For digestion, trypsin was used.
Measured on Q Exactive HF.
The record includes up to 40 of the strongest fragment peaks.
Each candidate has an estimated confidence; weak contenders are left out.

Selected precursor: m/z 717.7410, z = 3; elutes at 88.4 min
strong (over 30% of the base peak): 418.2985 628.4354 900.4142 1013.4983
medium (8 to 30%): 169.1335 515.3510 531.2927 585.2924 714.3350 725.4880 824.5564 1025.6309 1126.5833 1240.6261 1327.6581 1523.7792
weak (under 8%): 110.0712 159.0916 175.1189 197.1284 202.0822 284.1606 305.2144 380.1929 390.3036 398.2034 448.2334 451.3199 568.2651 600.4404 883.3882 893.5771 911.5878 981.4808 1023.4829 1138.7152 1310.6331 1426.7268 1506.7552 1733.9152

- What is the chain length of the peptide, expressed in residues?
  It has 15 residues.

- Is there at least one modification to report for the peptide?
  Yes, this peptide has a TMTpro tag on the N-terminus and carbamidomethylation on C13.

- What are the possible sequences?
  {"(tmtpro)-IPLPVSNILWEHC(cam)IR": "almost certain, 99%"}

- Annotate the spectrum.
  110.0712 -> imm H | 159.0916 -> imm W | 169.1335 -> int PV-CO | 175.1189 -> y1 | 197.1284 -> int PV | 202.0822 -> int SN | 284.1606 -> int PVS | 305.2144 -> cleaved tag | 390.3036 -> a1 | 398.2034 -> int PVSN | 418.2985 -> b1 | 448.2334 -> y3 | 515.3510 -> b2 | 568.2651 -> y4-NH3 | 585.2924 -> y4 | 600.4404 -> a3 | 628.4354 -> b3 | 714.3350 -> y5 | 725.4880 -> b4 | 824.5564 -> b5 | 883.3882 -> y6-NH3 | 893.5771 -> b6-H2O | 900.4142 -> y6 | 911.5878 -> b6 | 1013.4983 -> y7 | 1025.6309 -> b7 | 1126.5833 -> y8 | 1138.7152 -> b8 | 1240.6261 -> y9 | 1310.6331 -> y10-NH3 | 1327.6581 -> y10 | 1426.7268 -> y11 | 1506.7552 -> y12-NH3 | 1523.7792 -> y12 | 1733.9152 -> y14

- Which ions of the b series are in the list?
  b1, b2, b3, b4, b5, b6, b7 and b8.

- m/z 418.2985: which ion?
  It is b1 at m/z 418.2985: the first residue (I), charge 1+.

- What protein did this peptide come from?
  Syndetin (Vps50, F1LSG8), residues 839 to 853; number of other genes with the same peptide: 2.